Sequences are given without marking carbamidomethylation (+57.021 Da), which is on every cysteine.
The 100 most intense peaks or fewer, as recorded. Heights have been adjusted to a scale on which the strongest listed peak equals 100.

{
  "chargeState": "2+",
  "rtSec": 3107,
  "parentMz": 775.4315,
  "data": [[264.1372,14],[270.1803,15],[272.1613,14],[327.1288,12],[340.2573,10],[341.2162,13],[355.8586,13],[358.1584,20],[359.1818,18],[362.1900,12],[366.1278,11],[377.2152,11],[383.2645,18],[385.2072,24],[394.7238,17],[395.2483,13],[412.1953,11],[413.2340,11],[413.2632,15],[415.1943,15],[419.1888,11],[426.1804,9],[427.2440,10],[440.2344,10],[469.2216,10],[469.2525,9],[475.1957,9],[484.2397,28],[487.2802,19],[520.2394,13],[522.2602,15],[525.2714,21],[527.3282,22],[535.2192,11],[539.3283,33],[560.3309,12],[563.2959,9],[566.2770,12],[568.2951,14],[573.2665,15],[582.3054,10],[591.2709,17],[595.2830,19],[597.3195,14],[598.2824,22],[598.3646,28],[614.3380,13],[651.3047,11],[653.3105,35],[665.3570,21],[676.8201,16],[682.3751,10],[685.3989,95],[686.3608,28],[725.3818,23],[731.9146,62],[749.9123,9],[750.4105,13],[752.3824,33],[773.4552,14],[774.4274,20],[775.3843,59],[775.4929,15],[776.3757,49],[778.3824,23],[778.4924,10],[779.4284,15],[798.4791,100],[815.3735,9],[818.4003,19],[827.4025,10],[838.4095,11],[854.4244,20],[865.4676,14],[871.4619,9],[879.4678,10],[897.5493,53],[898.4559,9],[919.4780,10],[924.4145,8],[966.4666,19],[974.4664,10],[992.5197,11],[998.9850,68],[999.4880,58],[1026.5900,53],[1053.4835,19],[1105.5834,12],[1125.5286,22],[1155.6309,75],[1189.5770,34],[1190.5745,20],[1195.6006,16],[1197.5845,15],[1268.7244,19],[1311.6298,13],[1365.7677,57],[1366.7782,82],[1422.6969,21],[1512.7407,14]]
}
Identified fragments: 527.3282: y5; 598.3646: y6 +A; 685.3989: y7 +S; 798.4791: y8 +I; 897.5493: y9 +V; 1026.5900: y10 +E; 1155.6309: y11 +E; 1268.7244: y12 +I; 1365.7677: y13 +P; 731.9146: y14(2+) +P; 653.3105: b6; 752.3824: b7 +V; 865.4676: b8 +I; 264.1372: b3-18; 377.2152: b4-18; 272.1613: int. ISA; 358.1584: int. EEV; 566.2770: int. PPIEE; 568.2951: int. PIEEV; 1366.7782: y13 isotope
Putative peptide: SPPIEEVISAGVVPR
Estimated probability: 99%
Mods: none; Formula: C69H116N18O22; Theoretical neutral mass: 1548.8512 Da; Precursor mass error: -1.7 ppm; Explained intensity: 37%; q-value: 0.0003; Source protein: Importin subunit alpha-1 (IMPA1, Q96321); Residues: 105-119

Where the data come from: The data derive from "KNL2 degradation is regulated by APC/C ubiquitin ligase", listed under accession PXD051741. Organism of origin: Arabidopsis thaliana. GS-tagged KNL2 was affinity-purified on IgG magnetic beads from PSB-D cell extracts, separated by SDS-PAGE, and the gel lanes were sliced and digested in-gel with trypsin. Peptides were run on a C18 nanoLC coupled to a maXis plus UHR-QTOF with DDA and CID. Recorded for this sample: extract: IgG bead affinity purification, in-gel tryptic digest. The sample was digested using trypsin. The instrument in this experiment was maXis.